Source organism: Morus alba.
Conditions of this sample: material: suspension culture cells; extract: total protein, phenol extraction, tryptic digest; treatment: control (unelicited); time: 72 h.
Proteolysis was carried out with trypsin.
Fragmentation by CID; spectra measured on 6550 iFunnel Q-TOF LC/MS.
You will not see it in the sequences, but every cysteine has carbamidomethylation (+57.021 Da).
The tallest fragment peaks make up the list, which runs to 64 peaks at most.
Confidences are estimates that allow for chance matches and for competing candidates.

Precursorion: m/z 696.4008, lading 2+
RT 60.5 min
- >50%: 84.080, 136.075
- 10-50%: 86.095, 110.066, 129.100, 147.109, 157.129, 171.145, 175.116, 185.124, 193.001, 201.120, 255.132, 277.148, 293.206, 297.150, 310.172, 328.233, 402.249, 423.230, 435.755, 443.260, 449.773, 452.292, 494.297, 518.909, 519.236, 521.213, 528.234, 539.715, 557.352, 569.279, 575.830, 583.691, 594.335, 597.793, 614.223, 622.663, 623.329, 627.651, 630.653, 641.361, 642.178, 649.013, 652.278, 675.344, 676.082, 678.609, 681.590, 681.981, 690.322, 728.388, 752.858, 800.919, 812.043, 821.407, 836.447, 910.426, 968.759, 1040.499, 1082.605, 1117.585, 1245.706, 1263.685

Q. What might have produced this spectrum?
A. KGGLSIGDVAAIYK (confident, 99%)

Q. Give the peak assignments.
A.
- 84.08: imm(K-17)
- 86.10: imm(L/I)
- 129.10: y1-18
- 136.08: imm(Y)
- 147.11: y1
- 310.17: y2
- 443.26: b5
- 494.30: y4
- 623.33: b13^2
- 728.39: b8
- 836.45: y8
- 1082.61: b12
- 1245.71: b13
- 1263.69: y13

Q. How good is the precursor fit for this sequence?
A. Theoretical m/z 696.3983; mass error +3.6 ppm.

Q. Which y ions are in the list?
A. y1, y2, y4, y8 and y13.

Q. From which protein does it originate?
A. Mitochondrial outer membrane protein porin 2 (L484_009397, W9RIY9, Morus notabilis), residues 48 to 61.